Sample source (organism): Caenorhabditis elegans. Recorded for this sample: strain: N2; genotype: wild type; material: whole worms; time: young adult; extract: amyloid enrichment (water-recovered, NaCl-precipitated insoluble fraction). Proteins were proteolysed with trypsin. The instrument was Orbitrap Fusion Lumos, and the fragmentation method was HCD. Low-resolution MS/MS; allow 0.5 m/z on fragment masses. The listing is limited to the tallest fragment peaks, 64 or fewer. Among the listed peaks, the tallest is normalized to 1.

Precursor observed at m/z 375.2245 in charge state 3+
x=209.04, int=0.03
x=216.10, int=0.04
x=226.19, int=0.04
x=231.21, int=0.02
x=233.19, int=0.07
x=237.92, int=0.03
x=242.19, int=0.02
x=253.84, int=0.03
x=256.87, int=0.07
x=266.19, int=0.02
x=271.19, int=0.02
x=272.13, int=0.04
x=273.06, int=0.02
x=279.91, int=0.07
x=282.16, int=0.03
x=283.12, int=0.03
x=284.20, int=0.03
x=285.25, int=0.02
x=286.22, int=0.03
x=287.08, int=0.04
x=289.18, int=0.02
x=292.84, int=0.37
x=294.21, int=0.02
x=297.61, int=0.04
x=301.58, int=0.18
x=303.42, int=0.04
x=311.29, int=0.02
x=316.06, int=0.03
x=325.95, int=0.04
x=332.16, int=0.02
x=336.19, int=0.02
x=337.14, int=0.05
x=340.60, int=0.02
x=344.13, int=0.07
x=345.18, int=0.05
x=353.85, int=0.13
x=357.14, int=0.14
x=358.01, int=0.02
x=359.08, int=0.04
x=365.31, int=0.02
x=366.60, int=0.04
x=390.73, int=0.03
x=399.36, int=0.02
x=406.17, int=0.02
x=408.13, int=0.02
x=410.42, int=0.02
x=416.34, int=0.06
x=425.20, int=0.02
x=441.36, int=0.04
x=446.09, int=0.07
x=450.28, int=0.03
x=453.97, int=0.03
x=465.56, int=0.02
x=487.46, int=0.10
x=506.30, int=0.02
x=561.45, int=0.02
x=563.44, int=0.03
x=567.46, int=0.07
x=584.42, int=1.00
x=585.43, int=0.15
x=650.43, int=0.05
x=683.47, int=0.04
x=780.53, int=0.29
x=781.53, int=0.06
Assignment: SAGQPVPALKR 0.99
Calculated monoisotopic mass: 1122.6509 Da
Precursor error: +0.6 ppm
Share of listed intensity explained: 52%
Protein: Large ribosomal subunit protein eL21 (rpl-21, P34334)
Protein positions: 121-131
Protein's organism: Caenorhabditis elegans
Precursor neutral mass: 1122.652 Da
Fragment assignments:
x=209.04, int=0.03, label=unknown
x=216.10, int=0.04, label=b3
x=226.19, int=0.04, label=unknown
x=231.21, int=0.02, label=unknown
x=233.19, int=0.07, label=unknown
x=237.92, int=0.03, label=unknown
x=242.19, int=0.02, label=unknown
x=253.84, int=0.03, label=unknown
x=256.87, int=0.07, label=unknown
x=266.19, int=0.02, label=unknown
x=271.19, int=0.02, label=unknown
x=272.13, int=0.04, label=unknown
x=273.06, int=0.02, label=unknown
x=279.91, int=0.07, label=unknown
x=282.16, int=0.03, label=unknown
x=283.12, int=0.03, label=unknown
x=284.20, int=0.03, label=unknown
x=285.25, int=0.02, label=unknown
x=286.22, int=0.03, label=y2-17
x=287.08, int=0.04, label=unknown
x=289.18, int=0.02, label=unknown
x=292.84, int=0.37, label=y5^2
x=294.21, int=0.02, label=unknown
x=297.61, int=0.04, label=unknown
x=301.58, int=0.18, label=unknown
x=303.42, int=0.04, label=unknown
x=311.29, int=0.02, label=unknown
x=316.06, int=0.03, label=unknown
x=325.95, int=0.04, label=unknown
x=332.16, int=0.02, label=unknown
x=336.19, int=0.02, label=unknown
x=337.14, int=0.05, label=unknown
x=340.60, int=0.02, label=unknown
x=344.13, int=0.07, label=b4
x=345.18, int=0.05, label=unknown
x=353.85, int=0.13, label=unknown
x=357.14, int=0.14, label=unknown
x=358.01, int=0.02, label=unknown
x=359.08, int=0.04, label=unknown
x=365.31, int=0.02, label=unknown
x=366.60, int=0.04, label=unknown
x=390.73, int=0.03, label=unknown
x=399.36, int=0.02, label=unknown
x=406.17, int=0.02, label=unknown
x=408.13, int=0.02, label=unknown
x=410.42, int=0.02, label=unknown
x=416.34, int=0.06, label=y3
x=425.20, int=0.02, label=unknown
x=441.36, int=0.04, label=unknown
x=446.09, int=0.07, label=unknown
x=450.28, int=0.03, label=unknown
x=453.97, int=0.03, label=unknown
x=465.56, int=0.02, label=unknown
x=487.46, int=0.10, label=y4
x=506.30, int=0.02, label=unknown
x=561.45, int=0.02, label=unknown
x=563.44, int=0.03, label=unknown
x=567.46, int=0.07, label=unknown
x=584.42, int=1.00, label=y5
x=585.43, int=0.15, label=y5 13C
x=650.43, int=0.05, label=unknown
x=683.47, int=0.04, label=y6
x=780.53, int=0.29, label=y7
x=781.53, int=0.06, label=y7 13C